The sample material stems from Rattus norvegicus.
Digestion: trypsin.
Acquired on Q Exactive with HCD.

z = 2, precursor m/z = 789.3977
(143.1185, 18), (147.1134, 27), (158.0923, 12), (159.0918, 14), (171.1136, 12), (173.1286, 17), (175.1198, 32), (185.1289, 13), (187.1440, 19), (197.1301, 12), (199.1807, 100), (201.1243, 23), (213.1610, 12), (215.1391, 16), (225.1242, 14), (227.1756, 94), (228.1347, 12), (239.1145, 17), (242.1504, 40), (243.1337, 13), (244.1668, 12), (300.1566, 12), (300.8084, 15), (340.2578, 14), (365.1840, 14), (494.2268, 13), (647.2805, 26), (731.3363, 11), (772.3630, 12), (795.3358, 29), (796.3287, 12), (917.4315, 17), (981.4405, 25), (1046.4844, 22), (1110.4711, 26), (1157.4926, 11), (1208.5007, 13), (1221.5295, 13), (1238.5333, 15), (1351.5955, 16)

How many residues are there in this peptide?
Number of residues: 13.

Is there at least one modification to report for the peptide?
Yep: oxidation on M12.

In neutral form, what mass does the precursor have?
1576.781 Da, obtained as 2 × (m/z − 1.00728).

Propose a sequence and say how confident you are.
LLIQESVWDEAM[+15.9949]K
Confidence: near certain

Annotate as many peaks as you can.
a2 199.1807
b2 227.1756
int(IQ) 242.1504
y6 795.3358
y1 147.1134
y9 1110.4711
y8 981.4405
y8-CH4SO 917.4315
y11 1351.5955
y10 1238.5333
y3 365.1840
b3 340.2578
immonium W 159.0918
y10-NH3 1221.5295
y4 494.2268
y6-CH4SO 731.3363

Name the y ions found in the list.
y1, y3, y4, y6, y8, y9, y10 and y11.

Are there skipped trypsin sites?
Missed sites: 0.

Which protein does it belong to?
Aldehyde dehydrogenase family 16 member A1 (Aldh16a1, Q3T1L0), residues 309 to 321.

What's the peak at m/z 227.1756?
The peak at m/z 227.1756 belongs to b2, i.e. the first 2 residues (LL), charge 1+.